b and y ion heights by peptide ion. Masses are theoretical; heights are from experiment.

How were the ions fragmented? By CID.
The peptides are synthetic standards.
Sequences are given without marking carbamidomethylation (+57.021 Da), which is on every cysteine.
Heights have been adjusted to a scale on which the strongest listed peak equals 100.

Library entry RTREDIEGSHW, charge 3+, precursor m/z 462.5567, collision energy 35
• 205.10 Th, 9.0 [y1]
• 258.16 Th, 1.0 [b2]
• 272.15 Th, 2.0 [b4 2+]
• 329.67 Th, 38.0 [b5 2+]
• 342.16 Th, 2.0 [y2]
• 450.73 Th, 12.0 [b7 2+]
• 479.24 Th, 3.0 [b8 2+]
• 486.21 Th, 2.0 [y4]
• 522.76 Th, 31.0 [b9 2+]
• 591.29 Th, 100.0 [b10 2+]
• 615.25 Th, 2.0 [y5]
• 658.33 Th, 2.0 [b5]
• 728.34 Th, 8.0 [y6]

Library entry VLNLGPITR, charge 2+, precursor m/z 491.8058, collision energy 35
• 175.12 Th, 2.0 [y1]
• 213.16 Th, 22.0 [b2]
• 276.17 Th, 4.0 [y2]
• 327.20 Th, 25.0 [b3]
• 328.71 Th, 2.0 [y6 2+]
• 385.73 Th, 20.0 [y7 2+]
• 440.29 Th, 41.0 [b4]
• 442.27 Th, 9.0 [y8 2+]
• 486.30 Th, 34.0 [y4]
• 497.31 Th, 3.0 [b5]
• 543.32 Th, 100.0 [y5]
• 656.41 Th, 21.0 [y6]
• 707.45 Th, 2.0 [b7]
• 770.45 Th, 79.0 [y7]
• 883.54 Th, 2.0 [y8]

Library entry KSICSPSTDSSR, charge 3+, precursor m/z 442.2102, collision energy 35
• 283.13 Th, 66.7 [y5 2+]
• 349.18 Th, 66.7 [y3]
• 375.17 Th, 100.0 [y7 2+]
• 380.69 Th, 66.7 [b7 2+]
• 418.69 Th, 66.7 [y8 2+]
• 464.21 Th, 100.0 [y4]
• 488.72 Th, 33.3 [b9 2+]
• 489.25 Th, 100.0 [b4]
• 532.24 Th, 33.3 [b10 2+]
• 565.26 Th, 66.7 [y5]
• 576.28 Th, 66.7 [b5]

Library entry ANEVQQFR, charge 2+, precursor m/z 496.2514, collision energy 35
• 175.12 Th, 11.0 [y1]
• 186.09 Th, 22.0 [b2]
• 289.66 Th, 2.0 [y4 2+]
• 315.13 Th, 28.0 [b3]
• 322.19 Th, 28.0 [y2]
• 339.19 Th, 4.0 [y5 2+]
• 403.71 Th, 9.0 [y6 2+]
• 414.20 Th, 24.0 [b4]
• 450.25 Th, 40.0 [y3]
• 460.73 Th, 13.0 [y7 2+]
• 542.26 Th, 5.0 [b5]
• 578.30 Th, 100.0 [y4]
• 670.32 Th, 9.0 [b6]
• 677.37 Th, 67.0 [y5]
• 806.42 Th, 38.0 [y6]
• 817.38 Th, 7.0 [b7]

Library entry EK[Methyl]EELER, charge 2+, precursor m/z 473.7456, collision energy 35
• 175.12 Th, 17.0 [y1]
• 272.16 Th, 11.0 [b2]
• 273.65 Th, 2.0 [y4 2+]
• 304.16 Th, 9.0 [y2]
• 322.17 Th, 4.0 [b5 2+]
• 338.17 Th, 6.0 [y5 2+]
• 386.69 Th, 6.0 [b6 2+]
• 401.20 Th, 9.0 [b3]
• 409.22 Th, 100.0 [y6 2+]
• 417.25 Th, 21.0 [y3]
• 530.25 Th, 10.0 [b4]
• 546.29 Th, 13.0 [y4]
• 643.33 Th, 11.0 [b5]
• 675.33 Th, 22.0 [y5]
• 772.37 Th, 15.0 [b6]

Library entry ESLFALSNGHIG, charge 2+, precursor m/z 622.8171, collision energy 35
• 326.18 Th, 3.0 [y3]
• 330.17 Th, 6.0 [b3]
• 383.20 Th, 9.0 [y4]
• 384.70 Th, 2.0 [y8 2+]
• 458.24 Th, 6.0 [y9 2+]
• 477.23 Th, 7.0 [b4]
• 497.25 Th, 24.0 [y5]
• 514.78 Th, 13.0 [y10 2+]
• 528.76 Th, 6.0 [b10 2+]
• 548.27 Th, 16.0 [b5]
• 558.30 Th, 3.0 [y11 2+]
• 584.28 Th, 100.0 [y6]
• 585.30 Th, 36.0 [b11 2+]
• 661.36 Th, 15.0 [b6]
• 697.36 Th, 52.0 [y7]
• 748.39 Th, 5.0 [b7]
• 768.40 Th, 49.0 [y8]
• 862.43 Th, 3.0 [b8]
• 915.47 Th, 26.0 [y9]
• 919.45 Th, 2.0 [b9]
• 1028.55 Th, 4.0 [y10]
• 1056.51 Th, 4.0 [b10]

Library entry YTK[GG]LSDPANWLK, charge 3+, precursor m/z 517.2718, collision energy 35
• 260.20 Th, 1.0 [y2]
• 265.12 Th, 5.0 [b2]
• 310.67 Th, 2.0 [b4 2+]
• 354.19 Th, 2.0 [b5 2+]
• 364.71 Th, 100.0 [y6 2+]
• 411.70 Th, 26.0 [b6 2+]
• 422.22 Th, 11.0 [y7 2+]
• 446.28 Th, 2.0 [y3]
• 460.23 Th, 3.0 [b7 2+]
• 465.74 Th, 3.0 [y8 2+]
• 495.75 Th, 7.0 [b8 2+]
• 507.26 Th, 4.0 [b3]
• 552.77 Th, 1.0 [b9 2+]
• 560.32 Th, 10.0 [y4]
• 620.34 Th, 5.0 [b4]
• 631.36 Th, 7.0 [y5]
• 643.35 Th, 33.0 [y10 2+]
• 645.81 Th, 2.0 [b10 2+]
• 693.87 Th, 6.0 [y11 2+]
• 702.35 Th, 3.0 [b11 2+]
• 707.37 Th, 4.0 [b5]
• 728.41 Th, 30.0 [y6]
• 822.40 Th, 21.0 [b6]
• 843.44 Th, 3.0 [y7]
• 930.47 Th, 1.0 [y8]

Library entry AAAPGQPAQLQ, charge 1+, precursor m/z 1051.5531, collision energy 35
• 496.25 Th, 2.0 [b6]
• 556.31 Th, 28.0 [y5]
• 664.34 Th, 4.0 [b8]
• 792.40 Th, 13.0 [b9]
• 838.44 Th, 100.0 [y8]
• 905.48 Th, 41.0 [b10]
• 909.48 Th, 33.0 [y9]

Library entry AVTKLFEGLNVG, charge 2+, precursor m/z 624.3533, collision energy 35
• 289.15 Th, 7.0 [y3]
• 400.26 Th, 1.0 [b4]
• 459.26 Th, 7.0 [y5]
• 480.28 Th, 2.0 [b9 2+]
• 513.34 Th, 5.0 [b5]
• 537.30 Th, 16.0 [b10 2+]
• 539.30 Th, 5.0 [y10 2+]
• 586.84 Th, 100.0 [b11 2+]
• 588.30 Th, 11.0 [y6]
• 588.83 Th, 2.0 [y11 2+]
• 660.41 Th, 12.0 [b6]
• 735.37 Th, 4.0 [y7]
• 789.45 Th, 20.0 [b7]
• 846.47 Th, 1.0 [b8]
• 848.45 Th, 2.0 [y8]
• 959.56 Th, 34.0 [b9]
• 1073.60 Th, 14.0 [b10]
• 1077.59 Th, 2.0 [y10]

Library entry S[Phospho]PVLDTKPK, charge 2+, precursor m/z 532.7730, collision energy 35
• 244.17 Th, 16.0 [y2]
• 265.06 Th, 4.0 [b2]
• 351.21 Th, 2.0 [y6 2+]
• 364.13 Th, 18.0 [b3]
• 372.26 Th, 5.0 [y3]
• 400.75 Th, 61.0 [y7 2+]
• 449.27 Th, 100.0 [y8 2+]
• 459.72 Th, 2.0 [b8 2+]
• 473.31 Th, 48.0 [y4]
• 477.21 Th, 8.0 [b4]
• 588.34 Th, 37.0 [y5]
• 592.24 Th, 18.0 [b5]
• 693.29 Th, 3.0 [b6]
• 701.42 Th, 80.0 [y6]
• 800.49 Th, 11.0 [y7]
• 821.38 Th, 6.0 [b7]
• 918.43 Th, 1.0 [b8]

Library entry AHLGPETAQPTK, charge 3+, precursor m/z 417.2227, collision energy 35
• 147.11 Th, 7.3 [y1]
• 209.10 Th, 19.5 [b2]
• 237.14 Th, 2.4 [y4 2+]
• 238.63 Th, 4.9 [b5 2+]
• 272.66 Th, 9.8 [y5 2+]
• 303.16 Th, 61.0 [b6 2+]
• 322.19 Th, 9.8 [b3]
• 323.18 Th, 41.5 [y6 2+]
• 345.21 Th, 100.0 [y3]
• 353.68 Th, 48.8 [b7 2+]
• 379.21 Th, 12.2 [b4]
• 387.70 Th, 7.3 [y7 2+]
• 389.20 Th, 65.9 [b8 2+]
• 453.23 Th, 65.9 [b9 2+]
• 473.27 Th, 68.3 [y4]
• 544.31 Th, 39.0 [y5]
• 552.28 Th, 36.6 [b11 2+]
• 605.30 Th, 21.9 [b6]
• 645.36 Th, 39.0 [y6]
• 706.35 Th, 9.8 [b7]

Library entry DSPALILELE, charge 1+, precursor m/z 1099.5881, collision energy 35
• 484.24 Th, 3.0 [b5]
• 597.32 Th, 15.0 [b6]
• 616.36 Th, 2.0 [y5]
• 710.41 Th, 15.0 [b7]
• 729.44 Th, 2.0 [y6]
• 839.45 Th, 62.0 [b8]
• 897.53 Th, 10.0 [y8]
• 952.53 Th, 100.0 [b9]

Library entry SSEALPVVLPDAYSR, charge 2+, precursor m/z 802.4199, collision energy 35
• 375.15 Th, 3.0 [b4]
• 425.21 Th, 1.0 [y3]
• 460.75 Th, 5.0 [y8 2+]
• 488.24 Th, 21.0 [b5]
• 558.81 Th, 6.0 [y10 2+]
• 615.35 Th, 2.0 [y11 2+]
• 684.36 Th, 3.0 [b7]
• 708.33 Th, 21.0 [y6]
• 783.42 Th, 12.0 [b8]
• 821.42 Th, 16.0 [y7]
• 896.51 Th, 13.0 [b9]
• 920.48 Th, 6.0 [y8]
• 993.56 Th, 2.0 [b10]
• 1019.55 Th, 1.0 [y9]
• 1116.60 Th, 100.0 [y10]
• 1229.69 Th, 2.0 [y11]

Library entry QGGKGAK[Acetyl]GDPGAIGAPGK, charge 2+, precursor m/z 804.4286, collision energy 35
• 301.19 Th, 13.0 [y3]
• 372.22 Th, 2.0 [y4]
• 429.25 Th, 5.0 [y5]
• 499.26 Th, 1.0 [b6]
• 542.33 Th, 3.0 [y6]
• 618.82 Th, 1.0 [b14 2+]
• 654.34 Th, 2.0 [b15 2+]
• 669.37 Th, 3.0 [b7]
• 683.38 Th, 1.0 [y15 2+]
• 711.89 Th, 5.0 [y16 2+]
• 731.38 Th, 2.0 [b17 2+]
• 740.40 Th, 6.0 [y17 2+]
• 767.44 Th, 100.0 [y9]
• 841.42 Th, 25.0 [b9]
• 882.47 Th, 2.0 [y10]
• 939.49 Th, 7.0 [y11]
• 1066.53 Th, 1.0 [b12]
• 1109.59 Th, 2.0 [y12]
• 1179.61 Th, 4.0 [b13]
• 1180.63 Th, 3.0 [y13]
• 1237.65 Th, 6.0 [y14]
• 1307.67 Th, 8.0 [b15]